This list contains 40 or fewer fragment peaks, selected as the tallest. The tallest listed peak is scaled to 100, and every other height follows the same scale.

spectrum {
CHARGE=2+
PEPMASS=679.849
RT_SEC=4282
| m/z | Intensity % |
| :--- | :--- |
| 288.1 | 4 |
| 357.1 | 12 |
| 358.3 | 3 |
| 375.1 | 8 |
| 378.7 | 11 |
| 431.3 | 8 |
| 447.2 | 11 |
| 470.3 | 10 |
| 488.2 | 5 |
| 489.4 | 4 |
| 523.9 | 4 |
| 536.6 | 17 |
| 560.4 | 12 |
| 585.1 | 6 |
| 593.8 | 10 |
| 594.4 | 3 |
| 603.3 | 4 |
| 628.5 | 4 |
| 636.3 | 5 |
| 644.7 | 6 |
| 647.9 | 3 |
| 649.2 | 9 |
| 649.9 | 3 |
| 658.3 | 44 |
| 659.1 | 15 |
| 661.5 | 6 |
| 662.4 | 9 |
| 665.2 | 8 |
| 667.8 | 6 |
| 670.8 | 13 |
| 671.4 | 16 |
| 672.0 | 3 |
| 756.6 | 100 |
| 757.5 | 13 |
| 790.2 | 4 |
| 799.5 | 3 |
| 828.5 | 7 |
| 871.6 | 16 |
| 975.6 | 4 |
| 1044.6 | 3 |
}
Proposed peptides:
1) (carb)-EDSLDPVIGRSK (prob. 85%)
PTMs: carbamylation on the N-terminus
Intensity explained: 60%
Bond coverage: 7 of 11
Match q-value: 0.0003
Taxon: Bacillus subtilis
Ions assigned: y4+ (447.2); y5+ (560.4); y7+ (756.6); y7++ (378.7); y8+ (871.6); y10++ (536.6); y11++ (593.8); b2+ (288.1); b3+ (375.1); b4+ (488.2); b5+ (603.3); b7+ (799.5); b3-H2O+ (357.1); b4-H2O+ (470.3); b5-H2O+ (585.1); parent-H2O++ (670.8); b3-H2O+ isotope (358.3); y7+ isotope (757.5)

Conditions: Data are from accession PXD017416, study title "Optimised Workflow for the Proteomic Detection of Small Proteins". Organism of origin: Bacillus subtilis subsp. subtilis str. 168. The sample: strain: 168 trp+; material: cells; extract: Lys-C digest; method: LTQ Orbitrap Elite, CID. Fragmentation was carried out by CID. Fragment masses are of low resolution, good to about 0.5 m/z.